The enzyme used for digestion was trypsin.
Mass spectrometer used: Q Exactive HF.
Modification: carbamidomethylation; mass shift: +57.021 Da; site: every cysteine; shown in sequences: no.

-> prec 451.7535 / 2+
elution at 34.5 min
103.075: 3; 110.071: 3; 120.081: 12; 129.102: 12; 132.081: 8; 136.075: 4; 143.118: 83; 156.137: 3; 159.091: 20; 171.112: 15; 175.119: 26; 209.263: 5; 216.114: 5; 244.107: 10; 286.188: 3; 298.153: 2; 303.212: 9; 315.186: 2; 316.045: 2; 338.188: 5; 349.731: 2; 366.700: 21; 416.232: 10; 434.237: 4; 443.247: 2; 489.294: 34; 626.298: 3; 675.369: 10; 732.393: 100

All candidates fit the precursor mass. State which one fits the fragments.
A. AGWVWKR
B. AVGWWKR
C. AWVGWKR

B. Matched b and y ions per candidate: 4 for A, 9 for B and 4 for C.

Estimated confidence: almost certain
Interpreted peaks: 143.118 = a2, 159.091 = immonium W, 171.112 = b2, 175.119 = y1, 216.114 = int GW-CO, 244.107 = int GW, 286.188 = y2-NH3, 303.212 = y2, 338.188 = y4++, 366.700 = y5++, 416.232 = y6++, 443.247 = parent-NH3++, 489.294 = y3, 675.369 = y4, 732.393 = y5